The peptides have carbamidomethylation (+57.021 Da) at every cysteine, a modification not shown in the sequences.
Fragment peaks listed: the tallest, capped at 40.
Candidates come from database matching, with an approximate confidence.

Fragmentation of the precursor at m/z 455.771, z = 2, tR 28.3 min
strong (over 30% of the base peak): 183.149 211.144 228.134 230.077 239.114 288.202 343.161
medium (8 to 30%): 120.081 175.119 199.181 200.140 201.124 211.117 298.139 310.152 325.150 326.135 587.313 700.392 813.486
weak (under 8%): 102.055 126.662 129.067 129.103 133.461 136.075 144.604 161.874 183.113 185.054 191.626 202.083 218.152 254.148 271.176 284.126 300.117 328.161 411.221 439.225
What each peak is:
y1 +R	175.119
y2 +L	288.202
y5 +PSD	587.313
y6 +L	700.392
y7 +L	813.486
b2 +PL	211.144
y2-NH3	271.176
a2	183.149
int(PSD)	300.117
Matches:
- PLLPSDLR | 0.98
Elemental formula: C41H71N11O12; Matched intensity: 32%; Neutral mass: 909.527 Da

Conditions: The proteins were cleaved with trypsin. Instrument: Orbitrap Exploris 240, HCD.